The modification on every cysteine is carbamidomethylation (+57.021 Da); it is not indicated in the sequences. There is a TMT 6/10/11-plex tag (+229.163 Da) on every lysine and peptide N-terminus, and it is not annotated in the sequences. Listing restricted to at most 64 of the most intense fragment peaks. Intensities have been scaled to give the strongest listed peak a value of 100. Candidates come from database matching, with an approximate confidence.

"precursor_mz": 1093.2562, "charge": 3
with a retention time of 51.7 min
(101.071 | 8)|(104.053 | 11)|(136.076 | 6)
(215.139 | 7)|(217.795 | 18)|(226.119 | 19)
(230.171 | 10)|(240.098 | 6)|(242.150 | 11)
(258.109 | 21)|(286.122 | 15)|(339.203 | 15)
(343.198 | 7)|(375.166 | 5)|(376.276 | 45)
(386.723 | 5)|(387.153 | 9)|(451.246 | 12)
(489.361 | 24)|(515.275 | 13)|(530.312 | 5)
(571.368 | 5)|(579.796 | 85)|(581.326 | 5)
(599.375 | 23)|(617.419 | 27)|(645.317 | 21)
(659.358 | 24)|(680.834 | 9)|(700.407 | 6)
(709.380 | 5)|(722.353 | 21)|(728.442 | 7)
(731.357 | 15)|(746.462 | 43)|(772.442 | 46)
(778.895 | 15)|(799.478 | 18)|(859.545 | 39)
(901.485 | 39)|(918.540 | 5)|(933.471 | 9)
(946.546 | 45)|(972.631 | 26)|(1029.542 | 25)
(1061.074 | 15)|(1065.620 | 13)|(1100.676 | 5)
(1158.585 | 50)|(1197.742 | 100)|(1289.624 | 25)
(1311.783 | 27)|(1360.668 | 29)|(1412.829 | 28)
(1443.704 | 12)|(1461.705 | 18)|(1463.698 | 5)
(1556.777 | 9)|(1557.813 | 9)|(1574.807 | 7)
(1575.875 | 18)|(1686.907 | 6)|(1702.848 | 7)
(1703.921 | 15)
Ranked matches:
- TQAEIEQEMATLQYTNPQLLEQLK (almost certain)
Modified residues: only the fixed ones | Chemical formula: C138[13C]8H239N33[15N]2O47S | Monoisotopic mass: 3276.7317 Da | Matched intensity: 66% | Protein match: WD repeat domain 33 (Wdr33, A0ABK0M1Z4) | Residues: 537-560 | Precursor neutral mass: 3276.747 Da | Order not shown by the fragments: T1-A3, P17-Q18
Interpreted peaks: {"376.276": "y1", "489.361": "y2", "617.419": "y3", "746.462": "y4", "859.545": "y5", "972.631": "y6", "1197.742": "y8", "599.375": "y8++", "1311.783": "y9", "1412.829": "y10", "530.312": "b3", "659.358": "b4", "772.442": "b5", "901.485": "b6", "1029.542": "b7", "1158.585": "b8", "1289.624": "b9", "1360.668": "b10", "1461.705": "b11", "1574.807": "b12", "1702.848": "b13", "1443.704": "b11-H2O", "1556.777": "b12-H2O", "215.139": "int(TL)", "226.119": "int(PQ)", "240.098": "int(EQ-H2O)", "242.150": "int(LQ)", "258.109": "int(EQ)", "339.203": "int(PQL)", "343.198": "int(TLQ)", "387.153": "int(EQE)", "581.326": "int(PQLLE)", "101.071": "Imm-Q", "104.053": "Imm-M", "136.076": "Imm-Y", "230.171": "tag ion"}

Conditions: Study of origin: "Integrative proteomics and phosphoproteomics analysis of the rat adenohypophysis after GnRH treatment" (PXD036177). Origin (species): Rattus norvegicus. Conditions of this sample: material: adenohypophysis; multiplexed conditions: negative control and GnRH (gonadorelin) treated. The digestion used trypsin. Data were collected with HCD fragmentation on Q Exactive HF.